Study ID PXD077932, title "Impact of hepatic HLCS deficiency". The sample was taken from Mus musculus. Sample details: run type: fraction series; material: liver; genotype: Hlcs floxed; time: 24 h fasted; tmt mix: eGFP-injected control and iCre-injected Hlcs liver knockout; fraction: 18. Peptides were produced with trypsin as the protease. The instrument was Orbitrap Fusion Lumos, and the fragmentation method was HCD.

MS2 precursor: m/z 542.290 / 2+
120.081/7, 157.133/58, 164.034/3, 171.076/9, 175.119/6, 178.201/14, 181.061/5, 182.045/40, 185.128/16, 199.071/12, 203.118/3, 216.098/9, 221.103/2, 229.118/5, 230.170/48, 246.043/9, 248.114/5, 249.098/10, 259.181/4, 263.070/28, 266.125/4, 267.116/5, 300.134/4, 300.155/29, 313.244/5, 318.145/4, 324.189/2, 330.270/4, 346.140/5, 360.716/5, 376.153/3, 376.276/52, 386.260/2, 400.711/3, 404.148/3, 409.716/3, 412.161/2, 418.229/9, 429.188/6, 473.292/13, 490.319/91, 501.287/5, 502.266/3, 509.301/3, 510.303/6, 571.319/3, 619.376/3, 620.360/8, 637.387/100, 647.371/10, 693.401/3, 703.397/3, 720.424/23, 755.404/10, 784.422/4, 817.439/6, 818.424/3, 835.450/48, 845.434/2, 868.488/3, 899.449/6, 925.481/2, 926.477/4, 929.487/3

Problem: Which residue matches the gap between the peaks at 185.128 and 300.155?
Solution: Observed 115.027, residue mass 115.027, matched to aspartate (D).

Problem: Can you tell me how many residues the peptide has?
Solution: 7 amino acid residues.

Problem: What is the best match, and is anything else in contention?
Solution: AIDM(ox)FNK(tmt), 0.99

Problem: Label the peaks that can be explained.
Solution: immonium F = 120.08, a2 = 157.13, b2 = 185.13, int(ID) = 229.12, cleaved tag = 230.17, int(DM(ox)) = 263.07, b3 = 300.16, int(IDM(ox)) = 376.15, y1 = 376.28, y2-NH3 = 473.29, y2 = 490.32, y3-H2O = 619.38, y3-NH3 = 620.36, y3 = 637.39, y4-CH4SO = 720.42, y4 = 784.42, y5-CH4SO = 835.45, y5 = 899.45

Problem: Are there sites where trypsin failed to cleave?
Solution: Count: 0.

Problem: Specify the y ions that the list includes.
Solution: y1, y2, y3, y4 and y5.

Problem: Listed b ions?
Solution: b2 and b3.